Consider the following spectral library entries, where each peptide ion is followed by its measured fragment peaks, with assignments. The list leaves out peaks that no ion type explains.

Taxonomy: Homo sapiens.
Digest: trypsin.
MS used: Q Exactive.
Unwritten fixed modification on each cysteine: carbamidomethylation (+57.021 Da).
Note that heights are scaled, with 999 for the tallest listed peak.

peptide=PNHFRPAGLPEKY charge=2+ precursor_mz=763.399
990.53 = 999 = b9+
355.20 = 640 = internal PEK
310.18 = 602 = y2+
536.27 = 593 = y4+
227.10 = 484 = internal PE
962.53 = 449 = a9+
1216.62 = 335 = b11+
110.07 = 331 = Imm-H
652.33 = 199 = b5+
212.10 = 156 = b2+
240.13 = 156 = internal EK-H2O
754.88 = 134 = p-NH3++
1177.63 = 125 = y10+
337.19 = 120 = internal PEK-H2O
349.16 = 117 = b3+
973.49 = 115 = b9-NH3+
672.86 = 108 = b12++
1188.62 = 103 = a11+
657.84 = 102 = y11++
199.11 = 101 = internal PE-CO
877.44 = 98 = b8+
608.82 = 88 = b11++
293.15 = 57 = y2-NH3+
1030.58 = 55 = y9+
195.08 = 49 = b2-NH3+
820.41 = 49 = b7+
495.76 = 46 = b9++
754.38 = 42 = p-H2O++
258.15 = 40 = internal EK
439.22 = 38 = y3+
518.26 = 36 = y4-H2O+
706.36 = 36 = y6+
1314.68 = 35 = y11+
664.35 = 33 = b12-NH3++
874.46 = 33 = y8+
136.08 = 32 = Imm-Y
Certainty: 99%